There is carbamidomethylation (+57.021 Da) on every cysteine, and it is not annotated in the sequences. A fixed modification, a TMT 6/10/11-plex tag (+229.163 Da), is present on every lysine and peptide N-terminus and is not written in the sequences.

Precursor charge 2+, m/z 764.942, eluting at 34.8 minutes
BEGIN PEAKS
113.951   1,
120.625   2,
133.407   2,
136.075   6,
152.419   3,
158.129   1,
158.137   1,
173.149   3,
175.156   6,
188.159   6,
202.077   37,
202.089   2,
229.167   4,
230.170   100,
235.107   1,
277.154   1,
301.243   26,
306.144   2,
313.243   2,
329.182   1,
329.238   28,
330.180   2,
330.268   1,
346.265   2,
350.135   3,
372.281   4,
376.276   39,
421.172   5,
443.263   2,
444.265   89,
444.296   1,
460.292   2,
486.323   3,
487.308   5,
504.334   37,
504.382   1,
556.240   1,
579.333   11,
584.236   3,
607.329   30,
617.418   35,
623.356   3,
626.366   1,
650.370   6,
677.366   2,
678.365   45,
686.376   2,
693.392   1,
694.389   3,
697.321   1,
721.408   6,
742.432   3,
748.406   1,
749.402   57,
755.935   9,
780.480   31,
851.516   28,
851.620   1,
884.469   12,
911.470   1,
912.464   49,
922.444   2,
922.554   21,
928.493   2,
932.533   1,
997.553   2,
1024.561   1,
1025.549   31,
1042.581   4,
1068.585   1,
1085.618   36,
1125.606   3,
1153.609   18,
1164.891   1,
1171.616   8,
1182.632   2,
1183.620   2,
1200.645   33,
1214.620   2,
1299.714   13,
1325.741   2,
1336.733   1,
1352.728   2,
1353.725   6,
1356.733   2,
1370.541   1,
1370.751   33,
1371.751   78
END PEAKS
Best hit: VDYAAYLQK [high, 99%]
Mods: only the fixed ones
Calculated mass: 1527.8703 Da
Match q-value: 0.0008
Peak labels:
136.075 → Y immonium
230.170 → cleaved tag
235.107 → int YA
277.154 → int YL
301.243 → a1
306.144 → int YAA
329.238 → b1
350.135 → int DYA
376.276 → y1
421.172 → int DYAA
444.265 → b2
486.323 → y2-18
487.308 → y2-17
504.334 → y2
579.333 → a3
607.329 → b3
617.418 → y3
650.370 → a4
678.365 → b4
721.408 → a5
749.402 → b5
755.935 → precursor-18^2
780.480 → y4
851.516 → y5
884.469 → a6
912.464 → b6
922.554 → y6
997.553 → a7
1025.549 → b7
1068.585 → y7-17
1085.618 → y7
1125.606 → a8
1153.609 → b8
1182.632 → y8-18
1183.620 → y8-17
1200.645 → y8

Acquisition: The sample was obtained from Chryseobacterium sp. P567. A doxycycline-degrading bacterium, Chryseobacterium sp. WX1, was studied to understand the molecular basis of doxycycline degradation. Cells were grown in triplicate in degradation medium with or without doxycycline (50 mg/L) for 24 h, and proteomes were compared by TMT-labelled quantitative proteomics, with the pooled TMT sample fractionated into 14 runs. Sample details: strain: WX1; material: cells; time: 24 h; medium: doxycycline degradation medium. Digestion was done with trypsin. The instrument in this experiment was Orbitrap Exploris 480; ions were fragmented by HCD.